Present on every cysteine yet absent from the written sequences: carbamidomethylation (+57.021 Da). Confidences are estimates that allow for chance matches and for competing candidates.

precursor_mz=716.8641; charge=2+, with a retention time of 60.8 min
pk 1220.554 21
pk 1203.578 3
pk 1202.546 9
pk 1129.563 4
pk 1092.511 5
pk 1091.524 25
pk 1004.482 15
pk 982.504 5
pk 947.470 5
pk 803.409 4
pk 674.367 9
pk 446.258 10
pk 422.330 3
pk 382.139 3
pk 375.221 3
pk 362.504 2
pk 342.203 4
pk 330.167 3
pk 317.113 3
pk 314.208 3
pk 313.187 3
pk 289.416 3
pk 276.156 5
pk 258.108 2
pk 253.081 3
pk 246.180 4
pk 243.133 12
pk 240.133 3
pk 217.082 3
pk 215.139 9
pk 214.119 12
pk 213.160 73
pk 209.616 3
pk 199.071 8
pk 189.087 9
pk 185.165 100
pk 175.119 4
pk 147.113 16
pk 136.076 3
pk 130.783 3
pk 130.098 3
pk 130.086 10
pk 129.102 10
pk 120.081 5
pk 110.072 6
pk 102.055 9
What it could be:
1. VLESGGSELDAVEK - 99%
PTMs: none
Elemental formula: C60H101N15O25
Monoisotopic mass: 1431.7093 Da
Error: +3.0 ppm
Explained intensity: 82%
Bonds covered: 10 of 13
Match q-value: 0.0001
From protein: N(4)-(Beta-N-acetylglucosaminyl)-L-asparaginase (AGA, H0Z7V0)
Taxon: Taeniopygia guttata
Residues the ladder does not order: V1-L2, G6-S7, L9-D10
Fragment ions: 147.113 y1 | 276.156 y2 | 375.221 y3 | 446.258 y4 | 674.367 y6 | 803.409 y7 | 947.470 y9 | 1004.482 y10 | 1091.524 y11 | 1220.554 y12 | 213.160 b2 | 342.203 b3 | 129.102 y1-H2O | 130.086 y1-NH3 | 1202.546 y12-H2O | 185.165 a2 | 314.208 a3 | 189.087 ES-CO internal | 199.071 ES-H2O internal | 215.139 LE-CO internal | 217.082 ES internal | 243.133 LE internal | 330.167 LES internal | 102.055 immonium E

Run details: The sample originates from Taeniopygia guttata. Experimental condition: run type: fraction series; extract: RIPA buffer protein extract, SDS-PAGE in-gel tryptic digest. Proteins were digested with trypsin. Acquisition details: instrument Q Exactive, fragmentation HCD.